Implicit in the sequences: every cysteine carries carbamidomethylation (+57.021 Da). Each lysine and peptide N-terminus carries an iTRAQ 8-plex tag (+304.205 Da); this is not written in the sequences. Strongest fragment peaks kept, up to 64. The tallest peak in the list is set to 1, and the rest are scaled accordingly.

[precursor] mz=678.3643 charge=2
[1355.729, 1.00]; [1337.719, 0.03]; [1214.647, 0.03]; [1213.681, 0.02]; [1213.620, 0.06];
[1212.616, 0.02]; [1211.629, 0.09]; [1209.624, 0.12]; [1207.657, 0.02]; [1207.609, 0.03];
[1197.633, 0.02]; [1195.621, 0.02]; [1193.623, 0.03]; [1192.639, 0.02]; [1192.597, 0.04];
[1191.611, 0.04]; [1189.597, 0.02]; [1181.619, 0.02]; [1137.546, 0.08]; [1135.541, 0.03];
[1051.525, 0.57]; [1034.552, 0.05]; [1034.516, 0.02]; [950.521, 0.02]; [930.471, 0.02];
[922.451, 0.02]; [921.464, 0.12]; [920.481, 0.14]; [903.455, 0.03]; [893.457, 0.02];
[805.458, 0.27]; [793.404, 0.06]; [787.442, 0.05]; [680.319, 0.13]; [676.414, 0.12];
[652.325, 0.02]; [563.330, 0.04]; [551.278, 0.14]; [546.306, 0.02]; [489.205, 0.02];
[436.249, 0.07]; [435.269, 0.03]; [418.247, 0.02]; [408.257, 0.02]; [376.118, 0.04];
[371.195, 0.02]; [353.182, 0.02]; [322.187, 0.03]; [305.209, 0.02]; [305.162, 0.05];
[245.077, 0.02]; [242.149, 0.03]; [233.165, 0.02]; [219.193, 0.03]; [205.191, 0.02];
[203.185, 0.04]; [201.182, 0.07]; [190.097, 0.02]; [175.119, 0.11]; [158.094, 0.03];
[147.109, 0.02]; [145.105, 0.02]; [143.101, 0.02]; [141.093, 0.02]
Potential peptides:
1) MDELQLFR (prob. 99%)
Precursor error: -6.0 ppm; Matched intensity: 60%; Source protein: Transitional endoplasmic reticulum ATPase (Vcp, Q01853); Residues: 46-53; Order not shown by the fragments: none
What each peak is: 175.119 [y(1)], 322.187 [y(2)], 435.269 [y(3)], 563.330 [y(4)], 676.414 [y(5)], 805.458 [y(6)], 920.481 [y(7)], 436.249 [b(1)], 551.278 [b(2)], 680.319 [b(3)], 793.404 [b(4)], 921.464 [b(5)], 1034.552 [b(6)], 1181.619 [b(7)], 158.094 [y(1)-NH3], 305.162 [y(2)-NH3], 418.247 [y(3)-NH3], 546.306 [y(4)-NH3], 787.442 [y(6)-H2O], 903.455 [b(5)-H2O], 408.257 [a(1)], 652.325 [a(3)], 1355.729 [prec], 353.182 [ELQ-H2O internal], 371.195 [ELQ internal]

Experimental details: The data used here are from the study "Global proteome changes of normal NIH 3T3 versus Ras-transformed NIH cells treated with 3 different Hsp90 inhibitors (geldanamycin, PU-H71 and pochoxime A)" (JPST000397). Taxonomy: Mus musculus. Recorded for this sample: material: cultured fibroblast cells; time: 24 h treatment; medium: DMEM with 10% fetal bovine serum; mixed in run: normal NIH-3T3 and Ras-transformed NIH-3T3 cells treated with vehicle (DMSO), geldanamycin, PU-H71 or pochoxime A. Proteins were cut into peptides with trypsin. Analysis was carried out on TripleTOF 5600.